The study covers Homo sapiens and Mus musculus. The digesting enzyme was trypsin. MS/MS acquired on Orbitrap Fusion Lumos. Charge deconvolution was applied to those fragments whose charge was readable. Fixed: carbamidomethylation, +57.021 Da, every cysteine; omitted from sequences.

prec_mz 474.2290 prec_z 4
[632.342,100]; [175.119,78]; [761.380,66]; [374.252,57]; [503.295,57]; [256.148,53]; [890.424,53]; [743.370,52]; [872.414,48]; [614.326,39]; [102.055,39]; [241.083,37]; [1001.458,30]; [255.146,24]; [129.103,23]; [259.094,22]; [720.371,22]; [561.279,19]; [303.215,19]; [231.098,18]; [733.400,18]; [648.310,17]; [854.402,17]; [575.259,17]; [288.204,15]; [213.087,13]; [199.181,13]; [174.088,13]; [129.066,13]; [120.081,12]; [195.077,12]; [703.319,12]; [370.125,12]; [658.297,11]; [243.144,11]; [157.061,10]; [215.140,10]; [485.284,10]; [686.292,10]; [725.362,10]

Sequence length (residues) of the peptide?
15 amino acid residues.

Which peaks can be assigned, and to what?
Imm-E 102.06, Imm-F 120.08, a2+ 174.09, y1+ 175.12, int(EE-CO) 231.10, int(EE-H2O) 241.08, y4-H2O++ 243.14, int(EE) 259.09, y2+ 303.22, y3+ 374.25, y4-H2O+ 485.28, y4+ 503.30, int(FREQ) 561.28, y5-H2O+ 614.33, y5+ 632.34, y6-H2O+ 743.37, y6+ 761.38, y7-H2O+ 872.41, y7+ 890.42, y8-H2O+ 1001.46

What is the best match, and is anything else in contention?
NSFREQLEEEEEAKR [confident, 99%]